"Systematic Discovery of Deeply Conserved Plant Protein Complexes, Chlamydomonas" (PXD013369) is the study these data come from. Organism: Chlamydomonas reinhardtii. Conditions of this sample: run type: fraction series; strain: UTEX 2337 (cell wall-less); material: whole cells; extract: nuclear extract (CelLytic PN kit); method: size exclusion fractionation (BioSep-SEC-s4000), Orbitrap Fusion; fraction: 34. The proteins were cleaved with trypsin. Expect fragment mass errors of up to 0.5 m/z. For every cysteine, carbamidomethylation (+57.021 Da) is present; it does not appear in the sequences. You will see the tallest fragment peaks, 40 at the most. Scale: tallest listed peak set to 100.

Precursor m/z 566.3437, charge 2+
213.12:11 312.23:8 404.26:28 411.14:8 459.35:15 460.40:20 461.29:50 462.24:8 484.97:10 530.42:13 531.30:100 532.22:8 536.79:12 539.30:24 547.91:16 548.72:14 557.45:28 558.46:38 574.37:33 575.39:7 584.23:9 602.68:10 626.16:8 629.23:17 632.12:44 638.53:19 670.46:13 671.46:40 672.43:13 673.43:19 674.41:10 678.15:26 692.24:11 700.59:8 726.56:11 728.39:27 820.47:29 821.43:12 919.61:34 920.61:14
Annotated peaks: {"y4": 404.26, "y5 +G": 461.29, "y6 +I": 574.37, "y7 +V": 673.43, "y8 +F": 820.47, "y9 +V": 919.61, "y9^2": 460.40, "b2 +LV": 213.12, "b3 +V": 312.23, "b4 +F": 459.35, "b5 +V": 558.46, "b6 +I": 671.46, "b7 +G": 728.39, "a5": 530.42, "a7": 700.59, "parent-H2O^2": 557.45, "y5 isotope": 462.24, "y6 isotope": 575.39, "b6 isotope": 672.43, "y7 isotope": 674.41, "y8 isotope": 821.43, "y9 isotope": 920.61}
Suggested sequence: LVVFVIGGATR (firm)
Mods: none
Chemical formula: C53H90N14O13
Calculated mass: 1130.6812 Da
Precursor mass error: -7.4 ppm
Intensity explained: 56%
Cleavages seen: 6 of 10
Taxon: Chlamydomonas reinhardtii
Order not shown by the fragments: L1-V2, G8-R11